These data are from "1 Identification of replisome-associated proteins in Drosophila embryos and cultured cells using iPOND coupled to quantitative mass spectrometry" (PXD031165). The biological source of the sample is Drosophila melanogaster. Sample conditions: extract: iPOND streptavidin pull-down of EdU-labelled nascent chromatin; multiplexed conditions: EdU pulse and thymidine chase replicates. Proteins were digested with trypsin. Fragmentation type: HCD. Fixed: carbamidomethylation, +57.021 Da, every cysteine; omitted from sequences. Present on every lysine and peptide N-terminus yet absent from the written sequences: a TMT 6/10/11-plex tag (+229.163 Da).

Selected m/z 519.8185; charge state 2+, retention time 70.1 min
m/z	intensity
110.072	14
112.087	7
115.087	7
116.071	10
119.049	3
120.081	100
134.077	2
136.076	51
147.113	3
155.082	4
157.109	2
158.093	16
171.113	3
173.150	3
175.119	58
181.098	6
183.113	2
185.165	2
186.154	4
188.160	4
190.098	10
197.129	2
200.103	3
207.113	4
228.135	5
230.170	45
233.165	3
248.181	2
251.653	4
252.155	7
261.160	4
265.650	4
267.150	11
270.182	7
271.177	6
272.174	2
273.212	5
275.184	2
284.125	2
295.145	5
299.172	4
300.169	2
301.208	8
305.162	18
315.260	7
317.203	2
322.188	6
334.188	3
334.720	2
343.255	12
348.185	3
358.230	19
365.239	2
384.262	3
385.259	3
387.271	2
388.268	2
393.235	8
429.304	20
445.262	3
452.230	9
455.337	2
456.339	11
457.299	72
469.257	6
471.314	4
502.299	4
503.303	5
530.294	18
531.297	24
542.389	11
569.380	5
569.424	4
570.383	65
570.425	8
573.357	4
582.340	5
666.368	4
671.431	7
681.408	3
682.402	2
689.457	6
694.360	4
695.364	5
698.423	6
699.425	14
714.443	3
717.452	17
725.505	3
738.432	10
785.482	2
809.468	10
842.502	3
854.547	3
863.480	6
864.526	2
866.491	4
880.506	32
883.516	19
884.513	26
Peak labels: Imm-R-NH3 at 112.087; Imm-F at 120.081; y1-H2O at 157.109; y1-NH3 at 158.093; y1 at 175.119; intact tag at 230.170; IF-CO internal at 233.165; IF internal at 261.160; FF-CO internal at 267.150; GVI internal at 270.182; a1 at 273.212; FF internal at 295.145; b1 at 301.208; y2-NH3 at 305.162; y2 at 322.188; b2 at 358.230; a3 at 429.304; y3-NH3 at 452.230; b3 at 457.299; y3 at 469.257; a4 at 542.389; b4 at 570.383; y4 at 582.340; y5 at 681.408; a5 at 689.457; b5 at 717.452; y6 at 738.432; b6 at 864.526
Leading candidate: AGVIFFR [0.99]
Elemental formula: C48[13C]4H80N11[15N]O10 | Calculated monoisotopic mass: 1037.6225 Da | Explained intensity: 53% | Backbone bonds with an ion: 6 of 6 | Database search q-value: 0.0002 | Observed mass: 1037.622 Da | Order not shown by the fragments: none